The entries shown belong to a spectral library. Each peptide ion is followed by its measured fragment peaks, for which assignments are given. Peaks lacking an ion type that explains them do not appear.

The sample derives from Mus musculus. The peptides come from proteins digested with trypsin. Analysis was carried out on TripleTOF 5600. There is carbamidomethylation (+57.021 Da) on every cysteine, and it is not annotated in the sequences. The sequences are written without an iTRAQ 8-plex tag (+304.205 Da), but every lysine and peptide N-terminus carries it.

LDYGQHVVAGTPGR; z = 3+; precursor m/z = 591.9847
110.07 97 immonium H
136.07 21 immonium Y
155.08 9 int PG
171.11 8 int VA
175.12 16 y1
209.14 14 int HV-CO
237.13 11 int HV
312.17 57 y3-NH3
329.19 21 y3
418.29 27 b1
469.25 10 y5-H2O
487.26 24 y5
533.32 81 b2
558.29 39 y6
657.36 100 y7
696.38 17 b3
753.40 31 b4
756.43 46 y8
881.46 77 b5
990.53 9 a6
1018.52 15 b6
Reliability: high

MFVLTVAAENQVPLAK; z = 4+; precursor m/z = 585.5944
143.08 7 int AA
183.15 21 int PL-CO
197.13 8 int VP
201.09 9 int AE
211.14 11 int PL
243.11 12 int NQ
305.21 11 tag ion
436.25 48 b1
451.32 40 y1
522.35 38 y2
555.33 17 a2
583.32 84 b2
635.44 15 y3
654.40 11 a3
682.39 77 b3
732.49 100 y4
795.48 22 b4
878.51 70 b5-H2O
896.51 6 b5
977.58 21 b6-H2O
1066.62 7 b7
Reliability: high

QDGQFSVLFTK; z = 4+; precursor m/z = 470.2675
334.18 22 int FSV
433.27 92 b1
451.32 100 y1
531.27 23 b2-NH3
548.29 73 b2
552.36 69 y2
605.32 49 b3
715.36 22 b4-H2O
733.38 87 b4
794.51 20 y4-H2O
880.44 19 b5
Reliability: high